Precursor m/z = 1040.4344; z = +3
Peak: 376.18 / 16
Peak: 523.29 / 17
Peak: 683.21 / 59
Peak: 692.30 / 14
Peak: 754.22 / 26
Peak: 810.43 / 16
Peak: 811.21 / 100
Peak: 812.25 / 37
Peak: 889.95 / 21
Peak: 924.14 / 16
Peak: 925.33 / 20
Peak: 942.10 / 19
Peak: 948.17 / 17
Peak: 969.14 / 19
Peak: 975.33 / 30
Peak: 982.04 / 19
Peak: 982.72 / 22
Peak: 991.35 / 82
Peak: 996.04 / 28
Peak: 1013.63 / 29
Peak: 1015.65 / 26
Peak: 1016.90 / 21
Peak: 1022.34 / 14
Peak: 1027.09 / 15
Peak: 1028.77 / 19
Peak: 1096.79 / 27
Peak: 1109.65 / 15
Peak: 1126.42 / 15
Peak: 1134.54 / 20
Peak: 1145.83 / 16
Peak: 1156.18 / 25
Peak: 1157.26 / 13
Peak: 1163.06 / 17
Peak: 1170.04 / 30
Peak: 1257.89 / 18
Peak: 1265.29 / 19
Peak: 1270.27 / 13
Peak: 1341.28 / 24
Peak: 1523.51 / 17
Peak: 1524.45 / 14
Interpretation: (+229.16)-NES(+79.97)EEEENAS(+79.97)LDEQDSLGAC(+57.02)FK(+229.16) (moderate, 80%); else (+229.16)-NES(+79.97)EEEENASLDEQDS(+79.97)LGAC(+57.02)FK(+229.16) (very weak, 15%)
These differ only in where the modification sits.
Source protein: Histone lysine demethylase PHF8 (Phf8, Q80TJ7) | Location: 788-809 | Species: Mus musculus | Observed mass: 3118.281 Da
Fragment annotation, assuming the first:
y1: 376.18
y2: 523.29
y3: 683.21
y10++: 692.30
y4: 754.22
y5: 811.21
y5 isotope: 812.25
y13++: 889.95
b13-H2O++ or y6: 924.14
y14++: 925.33
b14-H3PO4++: 948.17
y15++: 982.72
b6: 1027.09
y8: 1126.42
b18-H3PO4++: 1134.54
b17-H2O++: 1145.83
b7: 1156.18
b7 isotope: 1157.26
b19-H3PO4++: 1170.04
b8: 1270.27
b9: 1341.28
b11-H3PO4: 1523.51
b11-H3PO4 isotope: 1524.45

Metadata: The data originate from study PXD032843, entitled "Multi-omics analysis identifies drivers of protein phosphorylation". The specimen is from Mus musculus. Sample details: strain: Collaborative Cross strains (mixed in multiplex); material: liver; treatment: fasted 6 hours; extract: Fe-NTA phosphopeptide enrichment; multiplexed samples: male and female mice of 58 Collaborative Cross strains plus pooled reference. Proteins were subjected to digestion with trypsin. Fragmentation technique: CID. Low-resolution MS/MS; allow 0.5 m/z on fragment masses.